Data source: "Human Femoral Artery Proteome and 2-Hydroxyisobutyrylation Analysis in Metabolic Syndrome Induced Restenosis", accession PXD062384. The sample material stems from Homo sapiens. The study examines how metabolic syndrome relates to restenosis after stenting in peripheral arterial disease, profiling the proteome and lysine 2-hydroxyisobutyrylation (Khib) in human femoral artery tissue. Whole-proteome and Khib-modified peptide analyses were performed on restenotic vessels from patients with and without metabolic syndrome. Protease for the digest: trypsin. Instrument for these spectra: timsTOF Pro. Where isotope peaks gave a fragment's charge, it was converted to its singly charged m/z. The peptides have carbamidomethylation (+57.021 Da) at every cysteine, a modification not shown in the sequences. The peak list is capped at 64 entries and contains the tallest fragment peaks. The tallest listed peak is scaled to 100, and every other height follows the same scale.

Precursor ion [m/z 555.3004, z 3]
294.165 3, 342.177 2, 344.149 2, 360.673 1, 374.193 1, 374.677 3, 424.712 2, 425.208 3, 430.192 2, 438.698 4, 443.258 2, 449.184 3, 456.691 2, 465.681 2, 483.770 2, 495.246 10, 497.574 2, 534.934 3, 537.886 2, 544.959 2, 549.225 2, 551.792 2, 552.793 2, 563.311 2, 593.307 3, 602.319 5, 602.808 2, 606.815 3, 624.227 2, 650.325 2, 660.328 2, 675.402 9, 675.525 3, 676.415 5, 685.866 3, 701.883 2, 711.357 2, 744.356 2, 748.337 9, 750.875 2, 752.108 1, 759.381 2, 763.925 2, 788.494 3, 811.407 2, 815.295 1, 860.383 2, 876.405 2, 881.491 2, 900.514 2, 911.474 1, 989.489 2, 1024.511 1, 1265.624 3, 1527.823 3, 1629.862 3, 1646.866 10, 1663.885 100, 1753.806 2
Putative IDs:
1. HRPNQDQILTNLSK 0.99
Modified residues: none; Molecular formula: C70H118N24O23; Calculated mass: 1662.8802 Da; Precursor error: -0.5 ppm; Explained intensity: 64%; Taxon: Homo sapiens; Specificity: one end was not made by the enzyme; Stretches of unproven order: P3-D6, N11-S13
Identified fragments: 294.165 (b2), 374.193 (b3-NH3), 374.677 (b6^2), 430.192 (b7-NH3^2), 443.258 (y4-H2O), 495.246 (b8^2), 551.792 (b9^2), 593.307 (b10-H2O^2), 602.319 (b10^2), 650.325 (b11-H2O^2), 675.402 (y6), 685.866 (y12^2), 748.337 (b6), 750.875 (b13-NH3^2), 759.381 (b13^2), 763.925 (y13^2), 788.494 (y7), 876.405 (b7), 989.489 (b8), 1663.885 (p)